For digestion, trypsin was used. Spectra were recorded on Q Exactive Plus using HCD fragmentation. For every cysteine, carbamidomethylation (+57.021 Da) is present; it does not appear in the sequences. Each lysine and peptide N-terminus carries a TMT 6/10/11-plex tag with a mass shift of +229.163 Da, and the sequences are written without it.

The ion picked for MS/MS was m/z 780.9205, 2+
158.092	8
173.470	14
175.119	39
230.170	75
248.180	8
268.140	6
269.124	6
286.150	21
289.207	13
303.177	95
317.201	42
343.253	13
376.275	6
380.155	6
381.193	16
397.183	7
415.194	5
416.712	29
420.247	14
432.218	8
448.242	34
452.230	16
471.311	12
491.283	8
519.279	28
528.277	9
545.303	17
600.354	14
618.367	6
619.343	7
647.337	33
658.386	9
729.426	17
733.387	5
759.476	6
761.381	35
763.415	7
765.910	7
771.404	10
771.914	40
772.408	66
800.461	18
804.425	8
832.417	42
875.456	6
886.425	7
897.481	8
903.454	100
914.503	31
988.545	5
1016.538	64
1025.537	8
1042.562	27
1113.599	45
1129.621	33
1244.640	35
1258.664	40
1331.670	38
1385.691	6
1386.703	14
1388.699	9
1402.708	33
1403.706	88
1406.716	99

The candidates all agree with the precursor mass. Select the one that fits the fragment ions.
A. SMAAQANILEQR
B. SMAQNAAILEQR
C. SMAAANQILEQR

Option: B; peptide: SMAQNAAILEQR.

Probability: 99%
Assigned peaks: y1 at 175.119 | y2 at 303.177 | y3 at 432.218 | y4 at 545.303 | y5 at 658.386 | y6 at 729.426 | y7 at 800.461 | y8 at 914.503 | y9 at 1042.562 | y10 at 1113.599 | y11 at 1244.640 | b1 at 317.201 | b2 at 448.242 | b3 at 519.279 | b4 at 647.337 | b5 at 761.381 | b6 at 832.417 | b7 at 903.454 | b8 at 1016.538 | b9 at 1129.621 | b10 at 1258.664 | y1-17 at 158.092 | y2-17 at 286.150 | y3-17 at 415.194 | y4-17 at 528.277 | y8-17 at 897.481 | y9-17 at 1025.537 | b7-17 at 886.425 | a1 at 289.207 | a2 at 420.247 | a3 at 491.283 | a4 at 619.343 | a5 at 733.387 | a6 at 804.425 | a7 at 875.456 | a8 at 988.545 | precursor-18^2 at 771.914 | precursor-17^2 at 772.408 | cleaved tag at 230.170